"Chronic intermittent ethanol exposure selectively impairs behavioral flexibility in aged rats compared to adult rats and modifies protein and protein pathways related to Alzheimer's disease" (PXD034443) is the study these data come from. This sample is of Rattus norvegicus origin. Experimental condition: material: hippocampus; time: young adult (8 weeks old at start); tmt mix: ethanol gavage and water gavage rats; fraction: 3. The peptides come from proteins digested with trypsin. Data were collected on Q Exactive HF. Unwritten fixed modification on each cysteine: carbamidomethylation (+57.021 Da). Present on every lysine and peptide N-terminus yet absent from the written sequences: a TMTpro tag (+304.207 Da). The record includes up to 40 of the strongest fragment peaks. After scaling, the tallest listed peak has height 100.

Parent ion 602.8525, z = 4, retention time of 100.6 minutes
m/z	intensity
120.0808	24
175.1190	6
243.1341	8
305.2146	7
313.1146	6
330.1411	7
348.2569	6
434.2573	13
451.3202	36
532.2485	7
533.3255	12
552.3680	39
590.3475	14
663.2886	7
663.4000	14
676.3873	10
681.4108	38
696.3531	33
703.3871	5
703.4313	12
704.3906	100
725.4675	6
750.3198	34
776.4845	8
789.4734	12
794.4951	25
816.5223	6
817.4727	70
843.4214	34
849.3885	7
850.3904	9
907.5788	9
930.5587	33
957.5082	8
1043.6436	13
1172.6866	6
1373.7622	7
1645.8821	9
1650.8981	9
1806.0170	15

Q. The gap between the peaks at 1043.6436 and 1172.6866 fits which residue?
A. A gap of 129.0430 fits glutamate (E), residue mass 129.0426.

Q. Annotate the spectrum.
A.
451.3202  y1
552.3680  y2
681.4108  y3
794.4951  y4
907.5788  y5
434.2573  b1
533.3255  b2
590.3475  b3
704.3906  b4
817.4727  b5
930.5587  b6
1043.6436  b7
1172.6866  b8
1373.7622  b10
663.4000  y3-18
776.4845  y4-18
243.1341  int LE
330.1411  int NSQ
305.2146  intact tag

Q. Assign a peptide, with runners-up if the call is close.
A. EVGNLLLENSQLLETK, high, 99%

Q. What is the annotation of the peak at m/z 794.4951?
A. The signal at m/z 794.4951 is annotated y4: the last 4 residues (LETK), charge 1+.

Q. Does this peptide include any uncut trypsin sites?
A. None.

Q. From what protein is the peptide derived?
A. C-Jun-amino-terminal kinase-interacting protein 3 (Mapk8ip3, E9PSK7), residues 414 to 429.